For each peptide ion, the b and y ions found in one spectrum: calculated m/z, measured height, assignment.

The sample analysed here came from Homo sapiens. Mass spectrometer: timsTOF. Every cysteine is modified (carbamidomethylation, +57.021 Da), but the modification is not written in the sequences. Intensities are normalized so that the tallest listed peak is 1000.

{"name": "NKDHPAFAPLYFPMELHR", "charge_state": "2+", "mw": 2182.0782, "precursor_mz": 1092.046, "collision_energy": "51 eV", "peak_list": [[358.17,990,"b3"],[495.23,740,"b4"],[782.40,500,"y6"],[810.39,210,"b7"],[881.43,660,"b8"],[929.47,680,"y7"],[1091.56,1000,"b10"],[1092.53,570,"y8"],[1302.67,190,"y10"]]}

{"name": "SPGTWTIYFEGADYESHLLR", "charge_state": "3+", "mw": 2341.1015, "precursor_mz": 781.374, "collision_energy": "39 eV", "peak_list": [[343.16,500,"b4"],[401.29,532,"y3"],[459.25,665,"y7++"],[538.35,342,"y4"],[580.79,791,"y10++"],[625.38,703,"y5"],[630.29,1000,"b6"],[645.31,633,"y11++"],[743.37,437,"b7"],[754.42,449,"y6"],[800.38,848,"y13++"],[856.92,703,"y14++"],[906.44,513,"b8"],[907.44,285,"y15++"],[917.48,747,"y7"],[1032.51,513,"y8"],[1128.04,57,"y19++"],[1160.57,709,"y10"],[1289.61,291,"y11"],[1425.63,506,"b13"],[1436.68,120,"y12"]]}

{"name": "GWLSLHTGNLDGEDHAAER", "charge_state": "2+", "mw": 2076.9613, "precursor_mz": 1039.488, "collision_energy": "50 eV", "peak_list": [[557.31,908,"b5"],[583.29,1000,"y5"],[694.37,592,"b6"],[795.41,908,"b7"],[1283.56,263,"y12"],[1384.61,697,"y13"]]}

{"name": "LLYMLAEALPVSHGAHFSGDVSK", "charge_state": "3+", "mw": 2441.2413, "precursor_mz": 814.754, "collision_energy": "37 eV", "peak_list": [[227.18,462,"b2"],[333.21,109,"y3"],[390.24,800,"b3"],[448.24,376,"y4"],[505.26,310,"y5"],[521.28,657,"b4"],[571.27,438,"y11++"],[592.29,214,"y6"],[614.79,486,"y12++"],[634.36,271,"b5"],[664.32,581,"y13++"],[705.40,95,"b6"],[712.85,933,"y14++"],[739.36,524,"y7"],[769.39,1000,"y15++"],[804.91,529,"y16++"],[834.44,291,"b7"],[852.45,238,"b16++"],[869.43,876,"y17++"],[876.42,367,"y8"],[904.95,943,"y18++"],[905.48,529,"b8"],[947.46,190,"y9"],[961.49,724,"y19++"],[1004.48,167,"y10"],[1027.01,562,"y20++"],[1105.06,419,"b21++"],[1108.54,552,"y21++"],[1141.54,157,"y11"],[1165.09,233,"y22++"],[1228.57,248,"y12"],[1424.69,281,"y14"]]}

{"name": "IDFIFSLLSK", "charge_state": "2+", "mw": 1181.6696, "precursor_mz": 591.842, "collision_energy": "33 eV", "peak_list": [[376.19,812,"b3"],[460.31,406,"y4"],[547.34,625,"y5"],[694.41,573,"y6"],[723.37,354,"b6"],[807.50,1000,"y7"],[954.57,885,"y8"],[1069.59,146,"y9"]]}

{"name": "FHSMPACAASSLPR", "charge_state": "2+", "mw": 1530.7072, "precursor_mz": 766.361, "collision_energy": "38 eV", "peak_list": [[285.13,704,"b2"],[372.17,802,"b3"],[503.21,778,"b4"],[559.32,1000,"y5"],[671.30,667,"b6"],[932.46,358,"y9"],[1029.51,123,"y10"],[1160.56,790,"y11"],[1247.59,629,"y12"]]}

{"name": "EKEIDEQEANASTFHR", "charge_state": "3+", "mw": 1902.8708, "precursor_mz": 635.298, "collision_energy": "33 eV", "peak_list": [[387.19,369,"b3"],[459.25,415,"y3"],[500.27,392,"b4"],[501.22,808,"b8++"],[560.29,677,"y4"],[580.78,592,"y10++"],[615.30,584,"b5"],[629.28,662,"b11++"],[645.30,900,"y11++"],[647.33,785,"y5"],[718.36,285,"y6"],[744.34,492,"b6"],[759.35,1000,"y13++"],[823.87,562,"y14++"],[832.41,362,"y7"],[872.40,215,"b7"],[903.44,408,"y8"],[1032.49,454,"y9"],[1289.59,400,"y11"]]}

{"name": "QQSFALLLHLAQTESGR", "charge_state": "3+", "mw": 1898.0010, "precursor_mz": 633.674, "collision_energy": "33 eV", "peak_list": [[344.16,691,"b3"],[549.26,335,"y5"],[556.30,248,"y10++"],[562.26,269,"b5"],[669.38,1000,"y12++"],[704.90,523,"y13++"],[748.36,463,"y7"],[861.44,376,"y8"],[885.98,470,"y16++"]]}

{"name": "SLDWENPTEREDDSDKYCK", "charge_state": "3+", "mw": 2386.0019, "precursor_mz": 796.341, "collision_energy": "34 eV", "peak_list": [[316.15,1000,"b3"],[470.21,589,"y3"],[502.23,621,"b4"],[800.36,695,"y6"],[821.85,758,"y13++"],[878.88,769,"y14++"],[943.40,505,"y15++"],[943.42,947,"b8"],[1030.41,631,"y8"],[1036.44,505,"y16++"],[1040.94,958,"b17++"],[1093.95,705,"y17++"],[1120.96,674,"b18++"]]}

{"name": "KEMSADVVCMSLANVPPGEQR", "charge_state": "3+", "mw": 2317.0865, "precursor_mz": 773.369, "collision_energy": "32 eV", "peak_list": [[303.18,162,"y2"],[342.18,644,"y6++"],[381.18,288,"b7++"],[389.19,337,"b3"],[540.79,600,"y10++"],[586.29,450,"y5"],[619.76,375,"b11++"],[662.28,562,"b6"],[676.31,137,"b12++"],[683.35,1000,"y6"],[711.82,156,"b13++"],[761.35,950,"b7"],[768.85,462,"b14++"],[782.42,262,"y7"],[818.38,519,"b15++"],[860.42,419,"b8"],[896.46,438,"y8"],[965.46,462,"y18++"],[967.50,225,"y9"],[1020.45,550,"b9"],[1072.49,700,"b20++"],[1080.58,288,"y10"],[1167.61,213,"y11"]]}

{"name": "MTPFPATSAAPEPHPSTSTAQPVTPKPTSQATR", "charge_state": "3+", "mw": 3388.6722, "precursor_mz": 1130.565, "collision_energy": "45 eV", "peak_list": [[641.86,1000,"y12++"],[645.31,431,"b6"],[888.49,559,"y8"],[904.42,618,"b18++"],[975.46,765,"b10"],[985.54,412,"y9"],[1054.49,961,"b21++"],[1208.12,353,"y23++"],[1458.22,735,"b29++"]]}

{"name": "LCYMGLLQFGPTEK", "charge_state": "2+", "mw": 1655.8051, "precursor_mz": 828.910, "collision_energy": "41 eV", "peak_list": [[274.12,383,"b2"],[377.20,373,"y3"],[437.19,1000,"b3"],[474.26,716,"y4"],[531.28,562,"y5"],[568.23,184,"b4"],[625.25,249,"b5"],[678.35,696,"y6"],[738.33,353,"b6"],[806.40,388,"y7"],[851.42,244,"b7"],[919.49,323,"y8"],[979.47,274,"b8"],[1032.57,219,"y9"],[1089.59,149,"y10"],[1220.63,308,"y11"],[1383.70,144,"y12"]]}

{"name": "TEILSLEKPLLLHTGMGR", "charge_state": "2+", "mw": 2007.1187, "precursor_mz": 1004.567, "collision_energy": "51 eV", "peak_list": [[231.10,357,"b2"],[344.18,1000,"b3"],[521.25,744,"y5"],[544.30,690,"b5"],[658.31,659,"y6"],[771.39,403,"y7"],[786.42,520,"b7"],[1094.61,488,"y10"],[1222.71,457,"y11"],[1351.75,411,"y12"]]}

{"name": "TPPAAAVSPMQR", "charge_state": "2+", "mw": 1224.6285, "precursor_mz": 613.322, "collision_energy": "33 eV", "peak_list": [[438.23,432,"b5"],[509.27,727,"b6"],[618.30,237,"y5"],[788.41,367,"y7"],[859.45,388,"y8"],[930.48,906,"y9"],[1027.54,1000,"y10"]]}